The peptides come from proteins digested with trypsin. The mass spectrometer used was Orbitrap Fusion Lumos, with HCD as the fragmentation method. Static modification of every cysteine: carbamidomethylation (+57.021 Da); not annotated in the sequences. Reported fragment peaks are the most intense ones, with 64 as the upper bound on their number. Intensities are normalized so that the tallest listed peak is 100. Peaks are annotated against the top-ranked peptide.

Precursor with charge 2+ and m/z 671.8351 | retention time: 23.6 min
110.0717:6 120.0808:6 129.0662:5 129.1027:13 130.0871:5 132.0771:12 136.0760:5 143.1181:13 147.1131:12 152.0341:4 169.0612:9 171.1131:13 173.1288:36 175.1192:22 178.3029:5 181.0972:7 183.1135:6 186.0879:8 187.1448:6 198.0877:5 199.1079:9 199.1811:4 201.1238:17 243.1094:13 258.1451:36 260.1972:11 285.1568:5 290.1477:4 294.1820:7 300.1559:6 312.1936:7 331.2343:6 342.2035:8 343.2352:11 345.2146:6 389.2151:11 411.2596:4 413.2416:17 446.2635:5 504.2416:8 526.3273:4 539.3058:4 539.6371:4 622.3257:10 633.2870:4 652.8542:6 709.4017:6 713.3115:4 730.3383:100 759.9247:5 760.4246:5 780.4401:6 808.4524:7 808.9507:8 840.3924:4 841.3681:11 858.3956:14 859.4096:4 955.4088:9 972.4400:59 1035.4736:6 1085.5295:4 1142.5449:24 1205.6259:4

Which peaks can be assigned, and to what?
175.1192 [y1 +R] | 290.1477 [y2 +D] | 389.2151 [y3 +V] | 504.2416 [y4 +D] | 633.2870 [y5 +E] | 730.3383 [y6 +P] | 858.3956 [y7 +Q] | 972.4400 [y8 +N] | 1085.5295 [y9 +I] | 1142.5449 [y10 +G] | 201.1238 [b2 +SL] | 258.1451 [b3 +G] | 713.3115 [y6-NH3] | 840.3924 [y7-H2O] | 841.3681 [y7-NH3] | 955.4088 [y8-NH3] | 183.1135 [b2-H2O] | 173.1288 [a2] | 143.1181 [internal LG-CO] | 171.1131 [internal LG] | 243.1094 [internal NQ] | 285.1568 [internal GIN]

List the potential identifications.
SLGINQPEDVDR
Conf.: firm, 99%

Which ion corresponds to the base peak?
The signal at m/z 730.3383 is annotated y6: the last 6 residues (PEDVDR), charge 1+.

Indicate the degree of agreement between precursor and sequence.
Calculation gives m/z 671.8335, hence an error of +2.4 ppm.

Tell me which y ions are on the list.
y1, y2, y3, y4, y5, y6, y7, y8, y9 and y10.